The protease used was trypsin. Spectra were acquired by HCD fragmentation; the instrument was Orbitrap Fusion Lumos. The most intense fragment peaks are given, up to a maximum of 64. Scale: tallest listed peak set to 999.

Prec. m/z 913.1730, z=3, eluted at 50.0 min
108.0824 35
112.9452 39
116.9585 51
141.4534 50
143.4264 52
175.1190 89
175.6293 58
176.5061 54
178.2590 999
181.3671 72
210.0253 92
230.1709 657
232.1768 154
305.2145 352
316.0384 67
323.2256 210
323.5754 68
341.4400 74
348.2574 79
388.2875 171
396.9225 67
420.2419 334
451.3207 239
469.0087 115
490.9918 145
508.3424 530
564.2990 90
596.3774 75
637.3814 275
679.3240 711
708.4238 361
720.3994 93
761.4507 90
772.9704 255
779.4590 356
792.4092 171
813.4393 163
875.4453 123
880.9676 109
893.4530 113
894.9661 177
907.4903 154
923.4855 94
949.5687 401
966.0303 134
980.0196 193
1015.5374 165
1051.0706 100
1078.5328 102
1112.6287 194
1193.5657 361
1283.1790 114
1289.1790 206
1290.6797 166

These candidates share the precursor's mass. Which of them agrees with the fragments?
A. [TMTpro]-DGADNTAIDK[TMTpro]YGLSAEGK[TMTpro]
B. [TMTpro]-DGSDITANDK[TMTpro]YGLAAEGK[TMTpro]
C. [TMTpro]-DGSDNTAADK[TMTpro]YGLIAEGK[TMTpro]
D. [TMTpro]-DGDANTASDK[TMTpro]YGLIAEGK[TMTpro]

B
Series b and y, matched ions: 7 for A, 21 for B, 10 for C and 8 for D.

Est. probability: 0.90
Fragment annotation: intact tag (305.2145) | b(1)+ (420.2419) | y(1)+ (451.3207) | y(2)+ (508.3424) | b(3)+ (564.2990) | internal-K[TMTpro]Y (596.3774) | y(3)+ (637.3814) | b(4)+ (679.3240) | y(4)+ (708.4238) | y(5)-H2O+ (761.4507) | y(9)++ (772.9704) | y(5)+ (779.4590) | b(5)+ (792.4092) | b(10)++ (813.4393) | b(6)-H2O+ (875.4453) | b(6)+ (893.4530) | b(11)++ (894.9661) | p-NH3+++ (907.4903) | b(12)++ (923.4855) | y(7)+ (949.5687) | b(13)++ (980.0196) | b(14)++ (1015.5374) | b(15)++ (1051.0706) | b(8)+ (1078.5328) | y(8)+ (1112.6287) | b(9)+ (1193.5657)